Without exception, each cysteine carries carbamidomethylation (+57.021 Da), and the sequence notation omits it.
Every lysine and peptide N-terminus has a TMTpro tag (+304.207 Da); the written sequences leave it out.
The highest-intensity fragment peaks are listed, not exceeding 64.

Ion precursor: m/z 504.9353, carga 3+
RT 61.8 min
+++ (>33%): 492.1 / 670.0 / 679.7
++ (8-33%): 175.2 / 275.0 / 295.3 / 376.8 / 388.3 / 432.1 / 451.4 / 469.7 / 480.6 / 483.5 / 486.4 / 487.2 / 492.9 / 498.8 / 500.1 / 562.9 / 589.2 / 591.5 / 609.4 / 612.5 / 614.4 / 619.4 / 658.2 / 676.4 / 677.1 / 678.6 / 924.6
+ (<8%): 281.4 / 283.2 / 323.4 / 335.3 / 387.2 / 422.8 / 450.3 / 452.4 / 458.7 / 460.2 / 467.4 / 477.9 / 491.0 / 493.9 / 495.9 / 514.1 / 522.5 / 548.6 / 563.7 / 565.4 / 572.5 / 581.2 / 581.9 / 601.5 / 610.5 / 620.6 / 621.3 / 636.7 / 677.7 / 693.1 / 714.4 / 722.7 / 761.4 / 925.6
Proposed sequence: FHYFQVPDR
Confidence: firm, 99%
Lower-ranked matches: none close
Error: -0.3 ppm; Intensity explained: 26%; Cleavages seen: 6 of 8; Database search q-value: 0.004; Organism: Homo sapiens; Peptide ends: one end was not made by the enzyme; Residues whose order the peaks leave open: F1-H2, V6-P7
Peak annotations: 175.2 (y(1)); 486.4 (y(4)); 614.4 (y(5)); 761.4 (y(6)); 924.6 (y(7)); 295.3 (b(2)(2+)); 376.8 (b(3)(2+)); 450.3 (b(4)(2+)); 612.5 (b(7)(2+)); 670.0 (b(8)(2+)); 925.6 (y(7) iso1)

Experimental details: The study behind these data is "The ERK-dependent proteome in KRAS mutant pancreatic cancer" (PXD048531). The specimen is from Homo sapiens. Conditions of this sample: material: cultured cells; health: pancreatic ductal adenocarcinoma (KRAS mutant); extract: total peptides (global proteome); multiplexed conditions: SCH772984 1 uM vs vehicle (DMSO), 1 h and 24 h; fraction: 16. Proteins were subjected to digestion with trypsin. Instrument: Orbitrap Fusion Lumos (fragmentation by CID). Fragment m/z values are accurate only to about 0.5.